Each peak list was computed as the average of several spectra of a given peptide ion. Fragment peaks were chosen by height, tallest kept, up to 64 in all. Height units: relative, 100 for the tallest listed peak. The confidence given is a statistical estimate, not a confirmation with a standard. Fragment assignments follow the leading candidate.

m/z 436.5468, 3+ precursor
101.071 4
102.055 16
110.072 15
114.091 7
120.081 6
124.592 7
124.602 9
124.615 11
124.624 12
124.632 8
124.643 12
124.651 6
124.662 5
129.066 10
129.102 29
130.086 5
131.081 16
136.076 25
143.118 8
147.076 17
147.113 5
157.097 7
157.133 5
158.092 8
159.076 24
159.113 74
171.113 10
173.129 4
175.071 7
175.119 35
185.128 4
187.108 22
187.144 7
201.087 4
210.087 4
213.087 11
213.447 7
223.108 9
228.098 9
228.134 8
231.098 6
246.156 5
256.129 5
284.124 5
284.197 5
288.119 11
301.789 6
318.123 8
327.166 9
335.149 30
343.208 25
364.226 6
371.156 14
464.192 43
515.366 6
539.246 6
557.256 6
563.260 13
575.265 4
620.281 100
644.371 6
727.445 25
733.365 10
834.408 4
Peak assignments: y1 +R = 175.119; y2 +C(+57.02) = 335.149; y3 +E = 464.192; y4 +V = 563.260; y5 +G = 620.281; y6 +I = 733.365; y7 +T = 834.408; b2 +SV = 187.108; b6 = 575.265; y1-17 = 158.092; y2-17 = 318.123; b3-18 = 256.129; b4-18 = 327.166; b6-18 = 557.256; a2 = 159.113; GV-28 internal = 129.102; SA-28 internal = 131.081; IG-28 internal = 143.118; GV internal = 157.097; SA internal = 159.076; IG internal = 171.113; AE internal = 201.087; ET-18 internal = 213.087; ET internal = 231.098; SAE internal = 288.119; Imm-E = 102.055
First choice: SVSAETIGVEC(+57.02)R
Confidence: 0.99
Monoisotopic mass: 1306.6187 Da
From protein: Histidinol-phosphate aminotransferase (hisC, P06986)
Residues: 114-125
Protein's organism: Escherichia coli

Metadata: The origin of the sample is Escherichia coli. How were the ions fragmented? By HCD.